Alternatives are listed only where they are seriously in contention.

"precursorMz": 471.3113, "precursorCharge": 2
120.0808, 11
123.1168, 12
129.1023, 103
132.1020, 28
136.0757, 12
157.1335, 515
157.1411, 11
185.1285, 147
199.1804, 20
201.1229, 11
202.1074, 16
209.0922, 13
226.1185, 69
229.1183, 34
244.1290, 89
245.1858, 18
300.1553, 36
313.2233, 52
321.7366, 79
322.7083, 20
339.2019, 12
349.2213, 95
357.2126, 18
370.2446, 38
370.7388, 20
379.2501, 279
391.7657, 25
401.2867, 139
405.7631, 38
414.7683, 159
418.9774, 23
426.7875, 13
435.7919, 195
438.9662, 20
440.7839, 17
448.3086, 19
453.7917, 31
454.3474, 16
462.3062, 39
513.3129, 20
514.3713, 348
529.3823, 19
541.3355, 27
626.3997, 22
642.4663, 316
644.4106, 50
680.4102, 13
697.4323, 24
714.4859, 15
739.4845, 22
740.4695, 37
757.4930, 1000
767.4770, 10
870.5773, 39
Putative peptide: ALDKIRLI
Confidence: 99%
Lower-ranked matches: none
Modified residues: none
Precursor error: +1.2 ppm
Share of listed intensity explained: 84%
Backbone bonds with an ion: 7 of 7
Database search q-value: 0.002
Source protein: Endoplasmin (HSP90B1, P14625)
Neutral mass: 940.608 Da
Order not shown by the fragments: none
Fragment ions: y1 at 132.1020, a2 at 157.1335, b2 at 185.1285, internal-LD-CO at 201.1229, internal-LD at 229.1183, internal-DK at 244.1290, y2 at 245.1858, b3 at 300.1553, y5-NH3++ at 313.2233, y5++ at 321.7366, b6++ at 349.2213, internal-LDK at 357.2126, y6-H2O++ at 370.2446, y6-NH3++ at 370.7388, y6++ at 379.2501, y3 at 401.2867, b7++ at 405.7631, y7-H2O++ at 426.7875, y7++ at 435.7919, precursor-H2O++ at 462.3062, internal-DKIR at 513.3129, y4 at 514.3713, b5 at 541.3355, y5 at 642.4663, b6-NH3 at 680.4102, b6 at 697.4323, y6-H2O at 739.4845, y6-NH3 at 740.4695, y6 at 757.4930, y7 at 870.5773

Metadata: The sample was obtained from Homo sapiens. HLA-I immunoprecipitation from isolated hepatocytes; peptides eluted with 0.15% TFA, 10 kDa filtered, C18/HLB desalted; nanoLC (50 cm C18, 2 h gradient) on Orbitrap Fusion Lumos, positive mode, DDA with HCD fragmentation. Sample conditions: extract: HLA-I bound peptides (immunoprecipitation). Data were acquired on peptides that had not been treated with a protease. Setup: Orbitrap Fusion Lumos, HCD.